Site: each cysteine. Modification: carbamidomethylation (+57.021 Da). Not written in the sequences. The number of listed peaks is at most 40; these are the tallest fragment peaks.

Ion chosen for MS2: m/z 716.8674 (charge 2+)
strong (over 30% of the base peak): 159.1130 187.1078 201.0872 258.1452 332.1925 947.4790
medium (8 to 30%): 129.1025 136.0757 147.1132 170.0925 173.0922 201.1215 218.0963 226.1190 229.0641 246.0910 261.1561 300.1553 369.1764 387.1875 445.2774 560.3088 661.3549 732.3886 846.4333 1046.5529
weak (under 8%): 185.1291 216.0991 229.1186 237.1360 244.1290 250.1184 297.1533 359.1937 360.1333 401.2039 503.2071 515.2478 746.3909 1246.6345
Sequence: SVAEVTNATDLANK (prob. 0.99)
Theoretical neutral mass: 1431.7205 Da; Precursor mass error: -0.2 ppm; Explained intensity: 81%; Protein match: Alanine--tRNA ligase (alaS, B4EUV7); Residues: 266-279; Protein's organism: Proteus mirabilis
Ions assigned:
* 129.1025 = y1-18
* 147.1132 = y1
* 159.1130 = a2
* 173.0922 = int AT
* 185.1291 = int LA
* 187.1078 = b2
* 201.0872 = int AE
* 201.1215 = int VT
* 216.0991 = int TN
* 229.1186 = int EV
* 244.1290 = y2-17
* 258.1452 = b3
* 261.1561 = y2
* 300.1553 = int VAE
* 332.1925 = y3
* 359.1937 = a4
* 369.1764 = b4-18
* 387.1875 = b4
* 401.2039 = int AEVT
* 445.2774 = y4
* 560.3088 = y5
* 661.3549 = y6
* 732.3886 = y7
* 846.4333 = y8
* 947.4790 = y9
* 1046.5529 = y10
* 1246.6345 = y12

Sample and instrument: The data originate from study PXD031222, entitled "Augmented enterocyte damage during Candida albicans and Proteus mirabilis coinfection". The study's record names Candida albicans and Proteus mirabilis HI4320. Enzyme used for proteolysis: trypsin. These spectra were measured on Q Exactive HF.